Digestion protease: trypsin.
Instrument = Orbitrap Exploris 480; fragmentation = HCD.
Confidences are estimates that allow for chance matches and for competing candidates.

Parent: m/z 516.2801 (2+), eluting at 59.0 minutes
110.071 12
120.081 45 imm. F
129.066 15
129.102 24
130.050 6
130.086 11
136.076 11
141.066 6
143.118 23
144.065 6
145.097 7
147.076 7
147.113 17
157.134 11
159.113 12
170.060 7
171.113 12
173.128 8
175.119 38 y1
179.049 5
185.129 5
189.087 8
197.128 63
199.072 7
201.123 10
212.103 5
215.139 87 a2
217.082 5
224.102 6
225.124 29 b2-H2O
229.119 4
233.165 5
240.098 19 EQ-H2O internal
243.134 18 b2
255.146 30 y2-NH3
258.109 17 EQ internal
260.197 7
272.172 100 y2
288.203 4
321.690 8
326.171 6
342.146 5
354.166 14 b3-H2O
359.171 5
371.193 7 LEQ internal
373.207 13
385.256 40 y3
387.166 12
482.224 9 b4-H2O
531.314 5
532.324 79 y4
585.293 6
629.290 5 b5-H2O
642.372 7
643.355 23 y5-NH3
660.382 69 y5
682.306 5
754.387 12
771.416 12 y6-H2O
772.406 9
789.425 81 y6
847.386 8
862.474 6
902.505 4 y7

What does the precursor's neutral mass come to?
1030.546 Da, which is the difference m/z − 1.00728 multiplied by 2.

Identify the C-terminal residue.
Residue: arginine (R).

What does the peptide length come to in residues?
8 residues long.

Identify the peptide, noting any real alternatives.
#1 ELEQFLPR (very strong)

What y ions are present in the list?
y1, y2, y3, y4, y5, y6 and y7.

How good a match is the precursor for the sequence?
The calculated m/z comes out at 516.2796, for an error of +0.9 ppm.